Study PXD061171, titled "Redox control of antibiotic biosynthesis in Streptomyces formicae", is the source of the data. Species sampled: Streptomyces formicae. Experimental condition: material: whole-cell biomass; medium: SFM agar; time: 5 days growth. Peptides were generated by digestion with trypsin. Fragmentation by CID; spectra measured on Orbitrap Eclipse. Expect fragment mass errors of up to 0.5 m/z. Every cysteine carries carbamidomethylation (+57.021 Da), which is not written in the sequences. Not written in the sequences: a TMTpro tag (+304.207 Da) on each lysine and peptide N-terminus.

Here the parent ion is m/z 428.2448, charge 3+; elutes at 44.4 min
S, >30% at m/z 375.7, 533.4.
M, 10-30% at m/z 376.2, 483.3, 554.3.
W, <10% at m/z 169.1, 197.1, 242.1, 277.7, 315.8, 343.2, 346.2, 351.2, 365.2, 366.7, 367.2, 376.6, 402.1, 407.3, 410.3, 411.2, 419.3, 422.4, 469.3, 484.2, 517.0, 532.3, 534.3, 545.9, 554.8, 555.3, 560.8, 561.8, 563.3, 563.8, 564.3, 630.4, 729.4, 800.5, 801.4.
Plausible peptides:
  LDPVAHGNR (prob. 99%)
Theoretical neutral mass: 1281.7114 Da | Mass error: +0.9 ppm | Explained intensity: 77% | Bond coverage: 5 of 8 | Protein's organism: Streptomyces formicae | Residues the ladder does not order: L1-D2, G7-R9
Fragment annotation: y7++ (375.7), b2+ (533.4), y5+ (554.3), y4+ (483.3), y3+ (346.2), b2+ isotope (534.3), y4++ (242.1), y5++ (277.7), b3+ (630.4), b4++ (365.2), b6++ (469.3), b5+ (800.5), precursor-H2O+++ (422.4), b4+ (729.4), y4+ isotope (484.2), b5+ isotope (801.4)